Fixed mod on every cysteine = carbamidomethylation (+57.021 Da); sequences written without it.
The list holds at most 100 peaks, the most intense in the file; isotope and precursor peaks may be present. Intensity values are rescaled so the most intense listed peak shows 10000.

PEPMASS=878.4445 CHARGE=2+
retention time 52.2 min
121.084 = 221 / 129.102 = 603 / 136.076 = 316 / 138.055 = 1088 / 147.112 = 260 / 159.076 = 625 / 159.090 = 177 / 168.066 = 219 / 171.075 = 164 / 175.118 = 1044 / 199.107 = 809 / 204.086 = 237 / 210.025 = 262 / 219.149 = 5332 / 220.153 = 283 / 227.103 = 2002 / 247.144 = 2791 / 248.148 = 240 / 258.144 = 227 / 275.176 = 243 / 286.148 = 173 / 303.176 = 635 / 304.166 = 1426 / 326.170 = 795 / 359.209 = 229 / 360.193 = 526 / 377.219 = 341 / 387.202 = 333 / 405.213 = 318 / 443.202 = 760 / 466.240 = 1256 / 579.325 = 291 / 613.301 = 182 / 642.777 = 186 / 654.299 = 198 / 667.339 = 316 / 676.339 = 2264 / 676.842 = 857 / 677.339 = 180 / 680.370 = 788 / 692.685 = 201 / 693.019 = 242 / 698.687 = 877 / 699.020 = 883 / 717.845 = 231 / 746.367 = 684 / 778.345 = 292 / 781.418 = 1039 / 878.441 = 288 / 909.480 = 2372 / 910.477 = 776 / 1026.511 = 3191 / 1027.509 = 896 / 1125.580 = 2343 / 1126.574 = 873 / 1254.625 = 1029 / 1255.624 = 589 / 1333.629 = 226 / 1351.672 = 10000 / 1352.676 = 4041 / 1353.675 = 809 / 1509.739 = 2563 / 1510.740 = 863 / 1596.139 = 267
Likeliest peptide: [Acetyl]-MSLKPFTYPFPETR (long shot, 20%); or KGFIRLDMSEFQER (long shot, 15%)
Annotated peaks (first sequence): 136.076 = imm. Y, 175.118 = y1, 387.202 = y3-H2O, 405.213 = y3, 667.339 = b11-H2O 2+, 676.339 = b11 2+, 676.842 = b11 2+ isotope, 677.339 = b11 2+ 2nd isotope, 878.441 = p 2+, 1254.625 = b10, 1255.624 = b10 isotope, 1351.672 = b11, 1352.676 = b11 isotope, 1353.675 = b11 2nd isotope

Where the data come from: Organism(s): Homo sapiens. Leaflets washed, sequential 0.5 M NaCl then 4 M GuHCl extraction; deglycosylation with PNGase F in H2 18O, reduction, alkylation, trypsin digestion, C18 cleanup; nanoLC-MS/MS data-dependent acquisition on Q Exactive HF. Sample conditions: material: aortic valve leaflet; extract: 4 M guanidine hydrochloride extract (core matrisome), deglycosylated. Digestion was done with trypsin. Recorded with HCD fragmentation (instrument: Q Exactive HF).